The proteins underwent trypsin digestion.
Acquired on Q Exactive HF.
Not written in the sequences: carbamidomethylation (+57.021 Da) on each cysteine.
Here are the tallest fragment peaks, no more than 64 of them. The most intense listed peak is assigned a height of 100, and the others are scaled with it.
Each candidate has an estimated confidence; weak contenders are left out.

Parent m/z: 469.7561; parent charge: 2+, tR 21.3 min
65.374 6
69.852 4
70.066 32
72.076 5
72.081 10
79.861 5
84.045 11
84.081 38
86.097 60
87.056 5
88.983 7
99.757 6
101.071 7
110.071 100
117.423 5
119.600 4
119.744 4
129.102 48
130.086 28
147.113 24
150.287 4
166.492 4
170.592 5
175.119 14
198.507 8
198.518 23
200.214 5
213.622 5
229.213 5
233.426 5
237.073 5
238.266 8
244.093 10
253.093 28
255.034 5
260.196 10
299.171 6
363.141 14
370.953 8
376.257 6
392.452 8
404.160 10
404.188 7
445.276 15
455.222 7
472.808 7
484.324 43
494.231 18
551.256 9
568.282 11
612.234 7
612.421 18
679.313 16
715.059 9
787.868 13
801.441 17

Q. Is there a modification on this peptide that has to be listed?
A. Modifications to report: none.

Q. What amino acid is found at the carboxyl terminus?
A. The residue is lysine (K).

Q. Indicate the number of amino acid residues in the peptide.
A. Number of residues: 8.

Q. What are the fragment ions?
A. y1 +K (147.113), y2 +I (260.196), y4 +GQ (445.276), y7 +DQI (801.441), b2 +HD (253.093), b4 +QI (494.231), b5 +G (551.256), b6 +Q (679.313), y1-H2O (129.102), y1-NH3 (130.086), b3-H2O (363.141), internal-DQ (244.093), internal-QIG (299.171), imm Q-NH3 (84.045), imm K-NH3 (84.081), imm L/I (86.097), imm Q (101.071), imm H (110.071)

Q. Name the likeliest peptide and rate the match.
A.
1. HDQIGQIK (prob. 0.99)

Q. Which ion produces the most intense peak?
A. The peak at m/z 110.071 is the ion imm H, which here means the immonium ion of histidine.

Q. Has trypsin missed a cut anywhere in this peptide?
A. Count: 0.

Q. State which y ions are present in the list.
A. y1, y2, y4 and y7.

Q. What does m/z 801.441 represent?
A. At m/z 801.441 the ion is y7, which denotes the last 7 residues (DQIGQIK), charge 1+.